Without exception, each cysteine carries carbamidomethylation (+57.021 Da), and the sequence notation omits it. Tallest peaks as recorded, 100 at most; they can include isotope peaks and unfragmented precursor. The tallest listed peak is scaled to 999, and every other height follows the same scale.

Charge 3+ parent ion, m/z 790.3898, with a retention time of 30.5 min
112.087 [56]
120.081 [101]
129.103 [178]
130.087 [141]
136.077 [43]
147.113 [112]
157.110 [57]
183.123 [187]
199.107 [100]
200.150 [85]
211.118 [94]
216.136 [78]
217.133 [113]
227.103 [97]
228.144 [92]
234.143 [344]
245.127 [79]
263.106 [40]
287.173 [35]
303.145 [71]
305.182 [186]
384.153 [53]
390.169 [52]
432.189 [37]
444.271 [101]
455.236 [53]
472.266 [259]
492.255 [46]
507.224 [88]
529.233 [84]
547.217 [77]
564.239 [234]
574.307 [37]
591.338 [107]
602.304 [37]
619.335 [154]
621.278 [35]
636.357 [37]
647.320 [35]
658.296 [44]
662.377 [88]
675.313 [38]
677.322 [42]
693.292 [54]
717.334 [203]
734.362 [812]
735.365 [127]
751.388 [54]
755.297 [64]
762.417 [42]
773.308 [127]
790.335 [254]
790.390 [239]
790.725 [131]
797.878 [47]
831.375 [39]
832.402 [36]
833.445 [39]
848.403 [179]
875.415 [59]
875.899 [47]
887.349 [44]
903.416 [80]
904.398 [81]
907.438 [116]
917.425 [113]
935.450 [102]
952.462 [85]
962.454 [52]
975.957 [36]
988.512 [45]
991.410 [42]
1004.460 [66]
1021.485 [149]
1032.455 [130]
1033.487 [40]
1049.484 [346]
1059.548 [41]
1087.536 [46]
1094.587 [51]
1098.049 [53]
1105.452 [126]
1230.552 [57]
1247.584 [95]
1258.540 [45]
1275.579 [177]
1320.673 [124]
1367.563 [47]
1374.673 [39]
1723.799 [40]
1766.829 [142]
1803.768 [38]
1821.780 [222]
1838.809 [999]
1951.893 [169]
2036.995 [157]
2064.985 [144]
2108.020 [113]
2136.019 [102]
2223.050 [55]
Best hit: RAPFFDNSNPEYREDIIASK, probability 0.99
Modified residues: none
Elemental formula: C105H157N29O34
Calculated monoisotopic mass: 2368.1448 Da
Error: +1.2 ppm
Share of listed intensity explained: 76%
Backbone bonds with an ion: 15 of 19
Source protein: Sperm equatorial segment protein 1 (SPESP1, G1TZA8)
Taxon: Oryctolagus cuniculus
Observed mass: 2368.148 Da
Explained peaks: [(112.087, "immonium R-NH3"), (120.081, "immonium F"), (129.103, "y1-H2O"), (130.087, "y1-NH3"), (136.077, "immonium Y"), (147.113, "y1"), (199.107, "internal PE-CO"), (200.150, "a2"), (211.118, "b2-NH3"), (216.136, "y2-H2O"), (217.133, "internal PF-CO"), (227.103, "internal PE"), (228.144, "b2"), (234.143, "y2"), (245.127, "internal PF"), (287.173, "y3-H2O"), (305.182, "y3"), (390.169, "internal PEY"), (444.271, "a4"), (455.236, "b4-NH3"), (472.266, "b4"), (507.224, "internal PFFD"), (564.239, "internal YRED"), (591.338, "a5"), (602.304, "b5-NH3"), (619.335, "b5"), (675.313, "internal PEYRE"), (717.334, "b6-NH3"), (734.362, "b6"), (735.365, "b6 isotope"), (790.335, "internal PEYRED"), (790.390, "precursor(3+)"), (790.725, "precursor(3+) isotope"), (797.878, "b13(2+)"), (831.375, "b7-NH3"), (848.403, "b7"), (907.438, "a8"), (917.425, "b8-H2O"), (935.450, "b8"), (1021.485, "a9"), (1032.455, "b9-NH3"), (1049.484, "b9"), (1094.587, "y9"), (1247.584, "a11"), (1258.540, "b11-NH3"), (1275.579, "b11"), (1320.673, "y11"), (1723.799, "b14"), (1821.780, "b15-NH3"), (1838.809, "b15"), (1951.893, "b16"), (2036.995, "a17"), (2064.985, "b17"), (2108.020, "a18"), (2136.019, "b18"), (2223.050, "b19")]

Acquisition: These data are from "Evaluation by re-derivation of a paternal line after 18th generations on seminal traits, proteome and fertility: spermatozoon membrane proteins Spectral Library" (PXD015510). Sample: Oryctolagus cuniculus cuniculus. The study asks whether 18 generations of selection for daily growth in a paternal rabbit line changed seminal traits, seminal plasma and sperm proteome, and fertility, comparing two groups re-derived from vitrified embryos. This dataset is the spectral library for spermatozoon membrane proteins, built from a pool of all membrane samples. Proteins were subjected to digestion with trypsin. Instrument | TripleTOF 5600.